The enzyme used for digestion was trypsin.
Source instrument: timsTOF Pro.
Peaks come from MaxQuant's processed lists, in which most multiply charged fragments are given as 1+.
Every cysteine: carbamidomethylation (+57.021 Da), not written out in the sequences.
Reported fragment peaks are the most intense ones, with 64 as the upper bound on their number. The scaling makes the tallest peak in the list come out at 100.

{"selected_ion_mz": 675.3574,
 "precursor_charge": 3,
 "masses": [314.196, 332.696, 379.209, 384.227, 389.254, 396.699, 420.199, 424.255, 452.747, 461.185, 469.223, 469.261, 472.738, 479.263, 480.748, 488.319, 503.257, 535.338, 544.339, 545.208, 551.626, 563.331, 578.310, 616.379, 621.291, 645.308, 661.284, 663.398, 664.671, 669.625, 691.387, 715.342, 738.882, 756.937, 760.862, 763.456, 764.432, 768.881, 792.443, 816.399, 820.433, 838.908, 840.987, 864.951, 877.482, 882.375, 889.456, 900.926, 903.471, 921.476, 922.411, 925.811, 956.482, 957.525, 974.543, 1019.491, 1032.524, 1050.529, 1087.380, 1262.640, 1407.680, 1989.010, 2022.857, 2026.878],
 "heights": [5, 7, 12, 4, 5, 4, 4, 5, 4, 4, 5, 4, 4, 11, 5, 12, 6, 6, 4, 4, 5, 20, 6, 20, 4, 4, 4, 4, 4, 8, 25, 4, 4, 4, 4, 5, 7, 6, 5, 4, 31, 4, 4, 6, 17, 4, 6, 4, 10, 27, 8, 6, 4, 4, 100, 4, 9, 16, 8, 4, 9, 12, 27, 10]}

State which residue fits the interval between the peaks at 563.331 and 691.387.
Spacing 128.056 -> glutamine (Q), residue mass 128.059.

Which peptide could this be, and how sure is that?
LHQALQETEPNFQVLTR (confident)

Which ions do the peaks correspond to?
974.54 -> y8, 820.43 -> b7, 921.48 -> b8, 691.39 -> b6, 563.33 -> b5, 616.38 -> y5, 877.48 -> y7, 1050.53 -> b9, 379.21 -> b3, 488.32 -> y4, 479.26 -> y8-NH3++, 903.47 -> b8-H2O, 1032.52 -> b9-H2O, 768.88 -> b13++, 535.34 -> a5, 763.46 -> y6, 389.25 -> y3, 957.53 -> y8-NH3, 663.40 -> a6

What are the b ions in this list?
b3, b5, b6, b7, b8, b9 and b13.

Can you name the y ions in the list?
y3, y4, y5, y6, y7 and y8.

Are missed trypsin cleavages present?
Zero missed sites.